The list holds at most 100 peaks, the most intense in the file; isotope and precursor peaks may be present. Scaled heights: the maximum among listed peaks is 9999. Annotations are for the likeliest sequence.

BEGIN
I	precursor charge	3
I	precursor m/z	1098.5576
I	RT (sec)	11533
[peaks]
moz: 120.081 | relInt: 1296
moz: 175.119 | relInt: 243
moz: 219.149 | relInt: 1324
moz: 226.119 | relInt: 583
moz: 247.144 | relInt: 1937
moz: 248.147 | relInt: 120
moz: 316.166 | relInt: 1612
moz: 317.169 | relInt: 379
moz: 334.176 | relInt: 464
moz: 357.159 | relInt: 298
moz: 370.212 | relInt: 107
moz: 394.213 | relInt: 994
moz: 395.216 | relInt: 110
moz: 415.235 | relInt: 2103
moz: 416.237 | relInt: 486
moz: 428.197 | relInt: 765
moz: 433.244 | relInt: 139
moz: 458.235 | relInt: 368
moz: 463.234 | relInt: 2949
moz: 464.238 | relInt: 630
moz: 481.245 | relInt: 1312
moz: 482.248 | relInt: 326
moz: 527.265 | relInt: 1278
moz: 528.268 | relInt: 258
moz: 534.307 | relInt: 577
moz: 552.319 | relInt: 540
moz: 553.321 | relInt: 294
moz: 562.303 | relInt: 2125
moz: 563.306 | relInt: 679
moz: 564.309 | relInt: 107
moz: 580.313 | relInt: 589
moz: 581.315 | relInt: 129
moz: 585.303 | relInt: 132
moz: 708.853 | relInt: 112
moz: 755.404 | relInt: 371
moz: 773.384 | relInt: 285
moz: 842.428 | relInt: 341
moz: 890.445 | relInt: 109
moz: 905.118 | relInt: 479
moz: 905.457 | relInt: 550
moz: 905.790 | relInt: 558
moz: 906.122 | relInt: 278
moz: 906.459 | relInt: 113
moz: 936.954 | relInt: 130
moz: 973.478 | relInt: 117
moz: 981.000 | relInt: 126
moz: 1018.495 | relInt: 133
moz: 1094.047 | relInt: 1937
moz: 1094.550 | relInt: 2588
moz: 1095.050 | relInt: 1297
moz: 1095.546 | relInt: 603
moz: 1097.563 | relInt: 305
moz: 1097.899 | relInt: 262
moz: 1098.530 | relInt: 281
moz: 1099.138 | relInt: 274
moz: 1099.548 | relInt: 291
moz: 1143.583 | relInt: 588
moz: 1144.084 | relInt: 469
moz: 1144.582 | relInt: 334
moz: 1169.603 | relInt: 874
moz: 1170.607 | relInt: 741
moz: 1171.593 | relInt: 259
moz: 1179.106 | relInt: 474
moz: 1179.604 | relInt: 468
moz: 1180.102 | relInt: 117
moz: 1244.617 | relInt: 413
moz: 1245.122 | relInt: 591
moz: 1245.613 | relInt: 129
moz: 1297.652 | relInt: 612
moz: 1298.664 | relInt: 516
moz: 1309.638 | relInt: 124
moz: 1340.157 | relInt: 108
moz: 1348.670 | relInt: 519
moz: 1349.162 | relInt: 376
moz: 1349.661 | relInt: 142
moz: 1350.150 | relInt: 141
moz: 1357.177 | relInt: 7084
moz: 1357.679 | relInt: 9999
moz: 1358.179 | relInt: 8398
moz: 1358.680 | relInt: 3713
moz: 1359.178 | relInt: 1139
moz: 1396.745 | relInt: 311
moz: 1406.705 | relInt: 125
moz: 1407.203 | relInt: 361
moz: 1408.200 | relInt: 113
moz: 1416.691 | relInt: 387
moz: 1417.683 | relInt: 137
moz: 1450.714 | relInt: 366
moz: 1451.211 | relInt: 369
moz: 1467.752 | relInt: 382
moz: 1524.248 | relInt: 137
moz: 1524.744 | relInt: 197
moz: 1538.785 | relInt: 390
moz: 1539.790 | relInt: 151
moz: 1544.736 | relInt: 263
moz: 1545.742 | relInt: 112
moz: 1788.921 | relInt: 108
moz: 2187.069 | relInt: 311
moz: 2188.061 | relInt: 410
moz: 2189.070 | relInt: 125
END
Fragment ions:
  1357.68 y27(2+) M+1
  1358.18 y27(2+) M+2
  1357.18 y27(2+)
  1358.68 y27(2+) M+3
  463.23 b4-H2O
  1094.55 y22(2+) M+1
  562.30 b5-H2O
  247.14 b2
  1094.05 y22(2+)
  316.17 int. VFS-H2O
  219.15 a2
  481.25 b4
  1095.05 y22(2+) M+2
  120.08 imm. F
  527.27 int. PQMAV
  394.21 b3
  1169.60 y11
  428.20 int. PQMA
  1170.61 y11 M+1
  563.31 b5-H2O M+1
  464.24 b4-H2O M+1
  1297.65 y13
  1095.55 y22(2+) M+3
  1245.12 y25(2+) M+1
  580.31 b5
  1143.58 y23(2+)
  226.12 int. PQ
  552.32 a5
  1348.67 y27-NH3(2+)
  1298.66 y13 M+1
  1179.11 y24(2+)
  1144.08 y23(2+) M+1
  1179.60 y24(2+) M+1
  334.18 int. VFS
  1244.62 y25(2+)
  2188.06 y22 M+1
  1538.79 y16
  1467.75 y15
  317.17 int. VFS-H2O M+1
  1349.16 y27-NH3(2+) M+1
  755.40 y7
  458.24 y4
  1407.20 y28(2+) M+1
  842.43 y8
  1144.58 y23(2+) M+2
  482.25 b4 M+1
  2187.07 y22
  357.16 int. PQM
  553.32 a5 M+1
  528.27 int. PQMAV M+1
  175.12 y1
  1539.79 y16 M+1
  1349.66 y27-NH3(2+) M+2
  433.24 int. VFSV
  1018.50 b20-NH3(2+)
  585.30 y11(2+)
  581.32 b5 M+1
  1245.61 y25(2+) M+2
  981.00 y20(2+)
  1406.71 y28(2+)
  2189.07 y22 M+2
  248.15 b2 M+1
  973.48 y9
  1180.10 y24(2+) M+2
  395.22 b3 M+1
  564.31 b5-H2O M+2
Peptide: FVFSVPQMAVPEGDLHAAVGAPVMSPLSPGER picked at isotope +1
Estimated probability: 0.90
Modifications: none
Formula: C148H230N38O43S2
Explained intensity: 86%
Cleavages seen: 18 of 31
Source protein: Protein AHNAK2 (AHNAK2, Q8IVF2)
Residues: 4870-4901

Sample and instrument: The biological source of the sample is Homo sapiens. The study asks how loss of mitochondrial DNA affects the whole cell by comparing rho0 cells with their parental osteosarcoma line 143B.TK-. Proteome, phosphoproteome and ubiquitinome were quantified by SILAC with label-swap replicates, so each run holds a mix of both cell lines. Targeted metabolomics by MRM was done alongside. The peptides come from proteins digested with trypsin. Peptide fragmentation: HCD.